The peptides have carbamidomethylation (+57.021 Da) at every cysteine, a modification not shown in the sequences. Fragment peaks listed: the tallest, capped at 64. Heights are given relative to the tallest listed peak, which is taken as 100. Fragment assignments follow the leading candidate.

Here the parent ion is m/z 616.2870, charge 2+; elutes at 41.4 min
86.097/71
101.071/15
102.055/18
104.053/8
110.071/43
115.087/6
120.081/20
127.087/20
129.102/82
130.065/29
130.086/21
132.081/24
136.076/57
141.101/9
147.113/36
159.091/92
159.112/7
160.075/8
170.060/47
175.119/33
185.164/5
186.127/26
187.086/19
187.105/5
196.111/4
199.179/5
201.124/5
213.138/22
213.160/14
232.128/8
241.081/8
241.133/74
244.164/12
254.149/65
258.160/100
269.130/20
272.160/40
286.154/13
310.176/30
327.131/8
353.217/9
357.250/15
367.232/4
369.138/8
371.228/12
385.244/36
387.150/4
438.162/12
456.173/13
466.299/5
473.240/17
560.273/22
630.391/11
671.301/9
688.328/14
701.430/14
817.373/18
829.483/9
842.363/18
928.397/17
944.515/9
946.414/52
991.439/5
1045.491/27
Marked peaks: Q immonium 101.071; E immonium 102.055; y1-H2O 129.102; y1-NH3 130.086; Y immonium 136.076; y1 147.113; W immonium 159.091; a2 258.160; b2 286.154; y2 310.176; int. EEQ-H2O 369.138; int. EEQ 387.150; y3 473.240; y4 560.273; y5-NH3 671.301; y5 688.328; y6 817.373; y7-H2O 928.397; y7 946.414; y8 1045.491
Candidates, best first:
  WVEEQSYYK	99%
Theoretical neutral mass: 1230.5557 Da
Precursor mass error: +3.0 ppm
Intensity explained: 44%
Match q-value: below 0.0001
Measured neutral mass: 1230.559 Da
Residues whose order the peaks leave open: none

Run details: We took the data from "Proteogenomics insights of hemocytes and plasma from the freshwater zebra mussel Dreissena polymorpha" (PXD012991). Material from Dreissena polymorpha was analysed. Proteolytic enzyme: trypsin. Mass spectrometer: Q Exactive.